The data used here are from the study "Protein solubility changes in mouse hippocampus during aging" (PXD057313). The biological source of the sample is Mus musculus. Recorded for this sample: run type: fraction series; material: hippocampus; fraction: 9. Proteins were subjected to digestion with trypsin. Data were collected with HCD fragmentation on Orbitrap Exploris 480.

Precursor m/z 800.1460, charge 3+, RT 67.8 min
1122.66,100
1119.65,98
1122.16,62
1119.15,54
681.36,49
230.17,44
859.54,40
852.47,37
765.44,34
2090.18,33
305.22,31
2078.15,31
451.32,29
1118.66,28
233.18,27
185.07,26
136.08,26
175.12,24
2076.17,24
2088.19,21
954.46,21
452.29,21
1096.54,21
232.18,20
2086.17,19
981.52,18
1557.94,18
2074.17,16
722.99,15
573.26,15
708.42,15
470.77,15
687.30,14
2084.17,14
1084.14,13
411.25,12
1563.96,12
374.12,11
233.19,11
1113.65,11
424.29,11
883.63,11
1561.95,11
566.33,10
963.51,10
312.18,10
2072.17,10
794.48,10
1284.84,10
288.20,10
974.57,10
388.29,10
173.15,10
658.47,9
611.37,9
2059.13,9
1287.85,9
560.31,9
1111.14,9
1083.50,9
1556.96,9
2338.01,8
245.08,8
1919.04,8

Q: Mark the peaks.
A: [(305.22, "intact tag"), (424.29, "a1"), (451.32, "y1"), (452.29, "b1"), (566.33, "b2"), (658.47, "y3++"), (681.36, "b3"), (722.99, "y4++"), (794.48, "parent-NH3+++"), (859.54, "y7++"), (883.63, "y2"), (954.46, "b6"), (1083.50, "b7")]

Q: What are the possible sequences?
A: {"[TMTpro]-FNDGTDEK[TMTpro]K[TMTpro]K[TMTpro]": "high"}

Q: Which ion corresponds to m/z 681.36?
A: m/z 681.36 is labelled b3, which refers to the first 3 residues (FND), charge 1+.

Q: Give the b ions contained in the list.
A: b1, b2, b3, b6 and b7.